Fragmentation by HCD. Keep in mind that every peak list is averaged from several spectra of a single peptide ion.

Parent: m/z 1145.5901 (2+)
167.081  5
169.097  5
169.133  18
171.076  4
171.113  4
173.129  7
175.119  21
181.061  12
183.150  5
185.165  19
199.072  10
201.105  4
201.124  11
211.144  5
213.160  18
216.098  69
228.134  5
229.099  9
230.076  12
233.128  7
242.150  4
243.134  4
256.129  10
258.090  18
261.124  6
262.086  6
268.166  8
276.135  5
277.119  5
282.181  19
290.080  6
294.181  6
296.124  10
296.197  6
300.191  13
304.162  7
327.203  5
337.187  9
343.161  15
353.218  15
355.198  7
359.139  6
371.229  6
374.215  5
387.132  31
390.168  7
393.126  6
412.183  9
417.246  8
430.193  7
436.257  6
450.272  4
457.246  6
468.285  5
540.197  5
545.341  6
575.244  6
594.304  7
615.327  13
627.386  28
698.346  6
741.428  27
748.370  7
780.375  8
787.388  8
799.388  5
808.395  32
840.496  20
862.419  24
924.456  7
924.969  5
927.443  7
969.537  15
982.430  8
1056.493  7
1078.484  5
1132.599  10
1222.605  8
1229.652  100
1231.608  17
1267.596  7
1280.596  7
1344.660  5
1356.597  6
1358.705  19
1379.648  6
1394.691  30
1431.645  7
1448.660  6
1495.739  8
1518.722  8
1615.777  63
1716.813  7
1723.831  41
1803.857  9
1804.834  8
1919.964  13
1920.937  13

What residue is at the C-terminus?
The residue is lysine (K).

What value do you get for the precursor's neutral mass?
Result 2289.166 Da; calc: (m/z − 1.00728) × 2.

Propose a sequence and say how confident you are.
VISAPVPMTPLQEFWHYFK
Reliability: secure

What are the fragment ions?
185.165	a2
213.160	b2
256.129	int(SAP)
268.166	int(APV)
282.181	b3-H2O
294.181	y2
300.191	b3
353.218	b4-H2O
355.198	int(SAPV)
371.229	b4
450.272	b5-H2O
457.246	y3
468.285	b5
594.304	y4
748.370	y11²⁺
780.375	y5
862.419	y13²⁺
927.443	y6
1056.493	y7
1394.691	y10
1495.739	y11
1723.831	y13
1919.964	y15
1920.937	y15 M+1

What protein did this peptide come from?
Dipeptide transport system permease protein DppC (dppC, P0AEG1), residues 9 to 27.